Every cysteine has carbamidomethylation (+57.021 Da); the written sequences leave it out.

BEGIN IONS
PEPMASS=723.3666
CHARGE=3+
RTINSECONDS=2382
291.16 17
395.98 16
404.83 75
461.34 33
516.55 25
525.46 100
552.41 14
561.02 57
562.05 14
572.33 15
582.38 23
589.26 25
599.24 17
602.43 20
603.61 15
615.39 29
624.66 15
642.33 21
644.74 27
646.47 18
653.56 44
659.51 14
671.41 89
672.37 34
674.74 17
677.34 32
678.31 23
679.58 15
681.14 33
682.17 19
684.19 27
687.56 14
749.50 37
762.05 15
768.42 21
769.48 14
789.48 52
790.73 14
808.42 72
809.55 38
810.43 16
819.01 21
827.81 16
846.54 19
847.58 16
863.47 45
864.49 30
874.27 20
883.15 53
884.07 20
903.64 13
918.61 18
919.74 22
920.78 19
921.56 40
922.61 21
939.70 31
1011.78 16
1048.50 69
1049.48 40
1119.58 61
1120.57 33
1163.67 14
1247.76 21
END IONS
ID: [Acetyl]-MREIVHIQAGQCGNQIGSK, 99%
Modified residues: acetylation on the N-terminus
Molecular formula: C89H150N30O29S2
Calculated mass: 2167.0626 Da
Precursor mass error: +7.1 ppm
Explained intensity: 60%
Ions assigned: y3 291.16 | b6(2+) 404.83 | b7(2+) 461.34 | b9(2+) 561.02 | b4 572.33 | b10(2+) or b15(3+) 589.26 | y12-H2O(2+) 615.39 | y12(2+) 624.66 | y6 646.47 | b11(2+) 653.56 | b5 671.41 | b5 M+1 672.37 | y13(2+) 681.14 | y14(2+) 749.50 | b13(2+) 762.05 | b6 808.42 | b6 M+1 809.55 | b14(2+) 819.01 | y8 863.47 | y8 M+1 864.49 | b15(2+) 883.15 | b7 921.56 | b7 M+1 922.61 | b16(2+) 939.70 | b18(2+) 1011.78 | y10 1048.50 | y10 M+1 1049.48 | y11 1119.58 | y11 M+1 1120.57 | y12 1247.76

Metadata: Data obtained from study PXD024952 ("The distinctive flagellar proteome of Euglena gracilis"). The analysed material came from Euglena gracilis. The sample: strain: Z1; medium: Hutner's medium; material: flagellar fraction. Digestion protease: trypsin. The mass spectrometer used was LTQ Orbitrap Velos, with CID as the fragmentation method. Fragment tolerance: 0.5 m/z.